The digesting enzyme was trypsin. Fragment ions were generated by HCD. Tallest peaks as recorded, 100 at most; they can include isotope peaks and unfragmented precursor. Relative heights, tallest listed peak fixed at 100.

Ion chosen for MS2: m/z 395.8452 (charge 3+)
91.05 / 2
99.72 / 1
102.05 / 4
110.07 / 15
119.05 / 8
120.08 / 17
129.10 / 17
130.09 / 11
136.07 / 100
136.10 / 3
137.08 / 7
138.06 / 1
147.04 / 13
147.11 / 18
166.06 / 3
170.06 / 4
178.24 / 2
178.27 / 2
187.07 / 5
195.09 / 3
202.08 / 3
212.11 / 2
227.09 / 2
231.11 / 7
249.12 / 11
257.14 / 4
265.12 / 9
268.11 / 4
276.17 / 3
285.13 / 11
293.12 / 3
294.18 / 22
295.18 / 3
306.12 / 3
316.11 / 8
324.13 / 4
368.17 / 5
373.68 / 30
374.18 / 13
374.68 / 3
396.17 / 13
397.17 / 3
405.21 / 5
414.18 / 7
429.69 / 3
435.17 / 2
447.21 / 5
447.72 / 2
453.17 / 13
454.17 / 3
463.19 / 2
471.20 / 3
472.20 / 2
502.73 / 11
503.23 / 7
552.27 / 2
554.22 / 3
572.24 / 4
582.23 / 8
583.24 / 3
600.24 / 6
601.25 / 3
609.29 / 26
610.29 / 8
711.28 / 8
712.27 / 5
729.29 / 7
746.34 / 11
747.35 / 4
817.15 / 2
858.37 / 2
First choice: YEFHGEEFK 99%
PTMs: none
Theoretical neutral mass: 1184.5138 Da
Error: -0.1 ppm
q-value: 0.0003
Order not fixed by the main ion series: Y1-E2
Peak assignments: 102.05 is immonium E, 110.07 is immonium H, 120.08 is immonium F, 129.10 is y1-18, 130.09 is y1-17, 136.07 is immonium Y, 137.08 is immonium Y M+1, 147.11 is y1, 187.07 is int GE, 195.09 is int HG, 212.11 is y3(2+), 257.14 is int FH-28, 265.12 is a2, 285.13 is int FH, 293.12 is b2, 294.18 is y2, 295.18 is y2 M+1, 306.12 is int HGE-18, 316.11 is int GEE, 324.13 is int HGE, 373.68 is y6(2+), 374.18 is y6(2+) M+1, 374.68 is y6(2+) M+2, 405.21 is y3-18, 414.18 is int EFH, 447.21 is y7(2+), 447.72 is y7(2+) M+1, 453.17 is int HGEE, 471.20 is int EFHG, 502.73 is y8-18(2+), 503.23 is y8-18(2+) M+1, 552.27 is y4, 609.29 is y5, 610.29 is y5 M+1, 746.34 is y6, 747.35 is y6 M+1